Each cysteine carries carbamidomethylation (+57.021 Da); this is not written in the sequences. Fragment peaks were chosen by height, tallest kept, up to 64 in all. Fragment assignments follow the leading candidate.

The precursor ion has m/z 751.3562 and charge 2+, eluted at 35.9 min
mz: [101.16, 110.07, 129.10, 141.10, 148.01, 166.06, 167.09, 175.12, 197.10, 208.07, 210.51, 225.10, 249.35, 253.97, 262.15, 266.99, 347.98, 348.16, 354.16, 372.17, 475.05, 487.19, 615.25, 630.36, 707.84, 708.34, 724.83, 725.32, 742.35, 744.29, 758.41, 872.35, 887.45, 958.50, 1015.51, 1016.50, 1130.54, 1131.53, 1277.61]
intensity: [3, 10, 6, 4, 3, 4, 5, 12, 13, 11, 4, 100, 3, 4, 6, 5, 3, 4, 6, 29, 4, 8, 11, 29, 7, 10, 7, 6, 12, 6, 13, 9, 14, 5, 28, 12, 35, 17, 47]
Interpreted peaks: 175.12 (y_1); 262.15 (y_2); 630.36 (y_6); 758.41 (y_7); 887.45 (y_8); 958.50 (y_9); 1015.51 (y_10); 1130.54 (y_11); 1277.61 (y_12); 707.84 (y_13++); 225.10 (b_2); 372.17 (b_3); 487.19 (b_4); 615.25 (b_6); 744.29 (b_7); 872.35 (b_8); 354.16 (b_3-H2O); 197.10 (a_2); 742.35 (precursor-H2O++); 110.07 (imm(H)); 708.34 (y_13++ isotope)
Plausible peptides:
1. SHFDGAEQPSAISR (prob. 99%)
Mods: none; Error: +1.4 ppm; Intensity explained: 80%; Bond coverage: 10 of 13; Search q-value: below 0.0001; Observed mass: 1500.698 Da; Residues whose order the peaks leave open: P9-I12

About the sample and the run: The sample originates from Marchantia polymorpha. The sample: run type: fraction series; material: thallus with rhizoids; pooled conditions: Tak-1, Tak-2, Mpfer-1, Mpmri-1; extract: strong cation exchange fractionation; fraction: SCX fraction 8. Digestion: trypsin. The instrument was Q Exactive Plus, and the fragmentation method was HCD.